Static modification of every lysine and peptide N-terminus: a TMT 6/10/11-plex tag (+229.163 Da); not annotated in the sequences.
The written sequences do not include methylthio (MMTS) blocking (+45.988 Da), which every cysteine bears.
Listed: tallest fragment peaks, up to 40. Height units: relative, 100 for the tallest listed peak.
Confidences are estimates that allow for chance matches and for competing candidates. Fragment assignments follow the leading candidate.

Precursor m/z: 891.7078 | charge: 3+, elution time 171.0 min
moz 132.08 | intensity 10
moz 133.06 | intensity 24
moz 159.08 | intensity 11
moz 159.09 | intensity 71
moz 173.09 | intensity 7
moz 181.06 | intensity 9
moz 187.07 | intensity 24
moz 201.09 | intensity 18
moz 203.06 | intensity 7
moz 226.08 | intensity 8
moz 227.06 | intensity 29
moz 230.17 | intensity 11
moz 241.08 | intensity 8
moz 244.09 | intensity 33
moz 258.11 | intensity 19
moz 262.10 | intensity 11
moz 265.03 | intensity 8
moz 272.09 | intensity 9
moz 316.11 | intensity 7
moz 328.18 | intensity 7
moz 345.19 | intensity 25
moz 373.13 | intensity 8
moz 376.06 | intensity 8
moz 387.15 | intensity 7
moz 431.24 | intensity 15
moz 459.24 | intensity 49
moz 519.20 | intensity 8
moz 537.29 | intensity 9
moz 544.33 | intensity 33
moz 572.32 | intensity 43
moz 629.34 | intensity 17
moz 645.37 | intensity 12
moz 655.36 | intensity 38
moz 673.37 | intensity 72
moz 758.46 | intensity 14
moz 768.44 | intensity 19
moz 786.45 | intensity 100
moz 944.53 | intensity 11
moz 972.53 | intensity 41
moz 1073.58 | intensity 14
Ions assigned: y1 at 133.06 | y2 at 262.10 | y5 at 519.20 | b1 at 345.19 | b2 at 459.24 | b3 at 572.32 | b4 at 673.37 | b5 at 786.45 | b6 at 972.53 | b7 at 1073.58 | y2-H2O at 244.09 | y3-NH3 at 316.11 | y4-NH3 at 373.13 | b4-H2O at 655.36 | b5-H2O at 768.44 | a2 at 431.24 | a3 at 544.33 | a4 at 645.37 | a5 at 758.46 | a6 at 944.53 | internal SA at 159.08 | internal AE-CO at 173.09 | internal GE at 187.07 | internal AE at 201.09 | internal SD at 203.06 | internal AGE at 258.11 | internal CD at 265.03 | internal AGEE at 387.15 | imm W at 159.09 | tag ion at 230.17
Best candidate: DNLTLWTSDSAGEECDAAEGAEN
Conf.: fairly high, 90%
Other possibilities: none close
Chemical formula: C105[13C]4H166N27[15N]O46S2; Precursor error: -1.5 ppm; Backbone bonds with an ion: 10 of 22; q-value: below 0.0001; Observed mass: 2672.102 Da; Stretches of unproven order: S8-A18, E19-A21

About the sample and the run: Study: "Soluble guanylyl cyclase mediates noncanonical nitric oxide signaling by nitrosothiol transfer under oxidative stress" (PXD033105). The study covers Mus musculus and Rattus norvegicus. Proteolysis was carried out with trypsin. Mass spectrometer: Q Exactive HF.